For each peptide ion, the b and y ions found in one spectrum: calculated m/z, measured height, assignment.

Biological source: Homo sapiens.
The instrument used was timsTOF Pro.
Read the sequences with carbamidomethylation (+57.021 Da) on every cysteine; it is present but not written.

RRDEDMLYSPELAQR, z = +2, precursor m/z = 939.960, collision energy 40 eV
313.210:0.696 b2;
428.236:0.609 b3;
487.299:0.841 y4;
557.279:0.159 b4;
672.306:1.000 b5;
713.394:0.623 y6;
1079.494:0.159 b8

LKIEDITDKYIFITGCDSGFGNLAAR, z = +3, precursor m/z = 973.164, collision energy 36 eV
317.193:0.847 y3;
355.270:0.469 b3;
430.277:0.479 y4;
484.313:0.949 b4;
528.800:0.408 b9 2+;
544.320:0.428 y5;
584.264:0.265 y11 2+;
599.340:0.286 b5;
601.342:0.265 y6;
610.332:0.571 b10 2+;
612.775:0.571 y12 2+;
663.299:0.827 y13 2+;
666.874:0.337 b11 2+;
712.424:0.255 b6;
719.841:0.347 y14 2+;
740.408:0.877 b12 2+;
748.410:0.551 y7;
793.375:0.694 y15 2+;
796.950:1.000 b13 2+;
805.432:0.224 y8;
813.472:0.235 b7;
847.474:0.623 b14 2+;
849.917:0.459 y16 2+;
875.985:0.469 b15 2+;
892.464:0.133 y9;
928.499:0.224 b8;
956.000:0.122 b16 2+;
995.496:0.439 y18 2+;
1007.490:0.510 y10;
1013.514:0.112 b17 2+;
1053.010:0.112 y19 2+;
1056.594:0.204 b9;
1057.030:0.112 b18 2+;
1085.540:0.112 b19 2+;
1103.533:0.112 y20 2+;
1159.075:0.275 b20 2+;
1160.076:0.439 y21 2+;
1167.521:0.245 y11;
1187.585:0.316 b21 2+;
1219.657:0.204 b10;
1224.543:0.224 y12;
1282.110:0.398 y23 2+;
1301.149:0.367 b23 2+;
1325.590:0.449 y13;
1332.741:0.122 b11;
1338.652:0.122 y24 2+;
1372.186:0.377 b25 2+;
1438.674:0.133 y14;
1479.809:0.265 b12

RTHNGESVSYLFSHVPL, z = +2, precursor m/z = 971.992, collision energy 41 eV
465.282:0.711 y4;
566.279:0.539 b5;
695.322:1.000 b6;
699.382:0.885 y6;
782.354:0.192 b7;
812.466:0.212 y7;
968.454:0.519 b9;
1131.518:0.231 b10;
1391.670:0.192 b12;
1478.702:0.539 b13

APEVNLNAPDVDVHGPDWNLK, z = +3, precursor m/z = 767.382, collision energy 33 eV
260.197:0.459 y2;
298.140:1.000 b3;
374.240:0.173 y3;
397.208:0.481 b4;
483.743:0.218 y8 2+;
511.251:0.421 b5;
533.277:0.346 y9 2+;
560.319:0.428 y4;
590.791:0.173 y10 2+;
624.335:0.459 b6;
640.325:0.489 y11 2+;
697.839:0.203 y12 2+;
736.362:0.451 b14 2+;
738.378:0.241 b7;
746.365:0.549 y13 2+;
764.873:0.165 b15 2+;
772.399:0.519 y6;
781.884:0.376 y14 2+;
809.415:0.361 b8;
829.420:0.338 y7;
838.905:0.782 y15 2+;
895.447:0.398 y16 2+;
952.469:0.534 y17 2+;
966.479:0.564 y8;
1002.003:0.586 y18 2+;
1020.974:0.368 b19 2+;
1021.495:0.519 b10;
1065.548:0.173 y9;
1066.524:0.241 y19 2+;
1077.516:0.677 b20 2+;
1120.563:0.489 b11;
1180.575:0.233 y10;
1235.590:0.218 b12

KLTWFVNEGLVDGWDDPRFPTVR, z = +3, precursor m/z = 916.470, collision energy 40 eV
436.759:1.000 y7 2+;
529.313:0.595 b4;
673.336:0.607 y11 2+;
676.382:0.357 b5;
780.384:0.667 y13 2+;
865.436:0.798 y15 2+;
929.958:0.250 y16 2+;
986.976:0.452 b17 2+;
986.979:0.917 y17 2+;
987.537:0.560 y8;
1188.641:0.262 b10;
1203.087:0.524 y20 2+;
1253.611:0.595 y21 2+

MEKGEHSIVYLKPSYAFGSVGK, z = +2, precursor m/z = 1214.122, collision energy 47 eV
303.203:1.000 y3;
447.256:0.438 y5;
575.249:0.703 b5;
594.325:0.406 y6;
665.362:0.875 y7;
712.308:0.609 b6;
799.340:0.172 b7;
912.424:0.156 b8;
1012.510:0.812 y10;
1140.605:0.484 y11;
1174.556:0.156 b10;
1287.640:0.328 b11

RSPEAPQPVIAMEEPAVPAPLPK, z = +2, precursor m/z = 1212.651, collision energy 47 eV
454.302:1.000 y4;
541.273:0.124 b5;
622.392:0.573 y6;
889.551:0.281 y9;
962.505:0.270 b9

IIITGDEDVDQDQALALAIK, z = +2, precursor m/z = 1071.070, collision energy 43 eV
227.175:1.000 b2;
260.197:0.524 y2;
331.234:0.976 y3;
340.259:0.683 b3;
441.307:0.866 b4;
444.318:0.146 y4;
498.329:0.561 b5;
515.355:0.854 y5;
613.356:0.878 b6;
628.439:0.524 y6;
699.476:0.293 y7;
742.398:0.866 b7;
827.535:0.122 y8;
857.425:0.451 b8;
942.562:0.134 y9;
956.494:0.329 b9;
1070.620:0.268 y10;
1071.521:0.622 b10;
1185.647:0.708 y11;
1199.579:0.122 b11;
1284.716:0.561 y12;
1399.743:0.146 y13;
1697.823:0.293 b16;
1700.834:0.122 y16

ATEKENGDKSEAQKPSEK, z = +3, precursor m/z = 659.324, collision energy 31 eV
358.701:0.395 y6 2+;
394.219:0.419 y7 2+;
460.240:0.151 y4;
502.256:0.337 y9 2+;
530.749:0.535 b10 2+;
559.272:0.151 b5;
566.304:0.477 y10 2+;
588.335:0.279 y5;
595.270:0.442 b11 2+;
630.789:0.477 b12 2+;
652.328:0.826 y12 2+;
694.818:0.558 b13 2+;
716.394:0.756 y6;
730.337:0.442 b7;
758.866:0.604 b14 2+;
773.871:1.000 y14 2+;
787.431:0.291 y7;
837.918:0.860 y15 2+;
845.364:0.140 b8;
902.440:0.616 y16 2+;
916.473:0.233 y8;
952.963:0.337 y17 2+;
973.458:0.663 b9;
1003.505:0.279 y9

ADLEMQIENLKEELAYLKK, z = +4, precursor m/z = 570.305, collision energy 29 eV
275.208:0.395 y2;
276.181:0.419 y4 2+;
300.155:1.000 b3;
311.700:0.158 y5 2+;
368.242:0.153 y6 2+;
388.292:0.577 y3;
429.198:0.623 b4;
432.763:0.344 y7 2+;
497.284:0.451 y8 2+;
551.355:0.758 y4;
560.238:0.763 b5;
561.332:0.326 y9 2+;
617.874:0.326 y10 2+;
622.392:0.716 y5;
674.895:0.637 y11 2+;
688.297:0.209 b6;
707.848:0.191 b12 2+;
735.476:0.260 y6;
739.417:0.856 y12 2+;
772.369:0.144 b13 2+;
795.959:0.674 y13 2+;
801.381:0.126 b7;
859.988:0.195 y14 2+;
864.519:0.228 y7;
925.508:0.312 y15 2+;
930.424:0.181 b8;
990.030:0.414 y16 2+;
993.562:0.293 y8;
1121.656:0.209 y9;
1234.741:0.140 y10;
1285.646:0.047 b11

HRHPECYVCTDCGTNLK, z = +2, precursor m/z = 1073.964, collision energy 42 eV
294.167:1.000 b2;
374.240:0.190 y3;
431.226:0.362 b3;
475.287:0.759 y4;
532.309:0.396 y5;
657.322:0.500 b5;
692.340:0.845 y6;
1167.513:0.190 y10;
1490.607:0.362 y12

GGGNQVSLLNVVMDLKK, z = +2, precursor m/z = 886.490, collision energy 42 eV
275.208:0.614 y2;
286.115:0.343 b4;
388.292:1.000 y3;
414.173:0.407 b5;
503.319:0.071 y4;
513.242:0.529 b6;
600.274:0.264 b7;
634.359:0.628 y5;
713.358:0.300 b8;
733.428:0.236 y6;
826.442:0.421 b9;
832.496:0.579 y7;
940.485:0.414 b10;
946.539:0.343 y8;
1039.553:0.243 b11;
1059.623:0.329 y9;
1172.707:0.086 y10;
1259.739:0.186 y11;
1358.808:0.322 y12;
1384.689:0.186 b14